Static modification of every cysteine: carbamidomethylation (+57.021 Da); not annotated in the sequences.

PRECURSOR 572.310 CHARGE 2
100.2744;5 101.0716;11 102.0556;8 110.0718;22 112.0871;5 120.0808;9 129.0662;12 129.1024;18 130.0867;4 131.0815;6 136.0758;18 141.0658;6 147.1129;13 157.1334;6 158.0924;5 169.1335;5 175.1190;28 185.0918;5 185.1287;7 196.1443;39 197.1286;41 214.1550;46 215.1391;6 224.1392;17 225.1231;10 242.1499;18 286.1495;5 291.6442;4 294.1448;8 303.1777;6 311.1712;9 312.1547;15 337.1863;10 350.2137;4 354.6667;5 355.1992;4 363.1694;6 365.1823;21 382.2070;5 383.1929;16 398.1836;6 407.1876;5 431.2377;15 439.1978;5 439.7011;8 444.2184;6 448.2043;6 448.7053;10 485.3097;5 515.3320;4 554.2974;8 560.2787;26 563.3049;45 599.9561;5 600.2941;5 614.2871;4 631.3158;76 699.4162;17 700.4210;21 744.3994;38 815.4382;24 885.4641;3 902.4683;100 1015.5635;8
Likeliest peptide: QLSALAEQQR 99%
Modified residues: none
Theoretical neutral mass: 1142.6044 Da
Observed mass: 1142.605 Da
Assignments:
100.2744;5 [?] 101.0716;11 [a1] 102.0556;8 [Imm-E] 110.0718;22 [?] 112.0871;5 [Imm-R-17] 120.0808;9 [?] 129.0662;12 [?] 129.1024;18 [?] 130.0867;4 [?] 131.0815;6 [?] 136.0758;18 [?] 141.0658;6 [?] 147.1129;13 [?] 157.1334;6 [int AL-28] 158.0924;5 [y1-17] 169.1335;5 [?] 175.1190;28 [y1] 185.0918;5 [?] 185.1287;7 [int AL] 196.1443;39 [?] 197.1286;41 [?] 214.1550;46 [a2] 215.1391;6 [?] 224.1392;17 [b2-18] 225.1231;10 [b2-17] 242.1499;18 [b2] 286.1495;5 [y2-17] 291.6442;4 [?] 294.1448;8 [?] 303.1777;6 [y2] 311.1712;9 [b3-18] 312.1547;15 [b3-17] 337.1863;10 [?] 350.2137;4 [?] 354.6667;5 [?] 355.1992;4 [?] 363.1694;6 [?] 365.1823;21 [?] 382.2070;5 [b4-18] 383.1929;16 [b4-17] 398.1836;6 [?] 407.1876;5 [?] 431.2377;15 [y3] 439.1978;5 [?] 439.7011;8 [?] 444.2184;6 [?] 448.2043;6 [?] 448.7053;10 [?] 485.3097;5 [?] 515.3320;4 [?] 554.2974;8 [?] 560.2787;26 [y4] 563.3049;45 [prec-18^2] 599.9561;5 [?] 600.2941;5 [?] 614.2871;4 [y5-17] 631.3158;76 [y5] 699.4162;17 [?] 700.4210;21 [?] 744.3994;38 [y6] 815.4382;24 [y7] 885.4641;3 [?] 902.4683;100 [y8] 1015.5635;8 [?]

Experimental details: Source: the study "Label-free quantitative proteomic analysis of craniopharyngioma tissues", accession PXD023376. Organism(s): Homo sapiens. Sample conditions: material: tumor tissue; clinical group: papillary craniopharyngioma. Digested with trypsin. The mass spectrometer used was Q Exactive Plus, with HCD as the fragmentation method.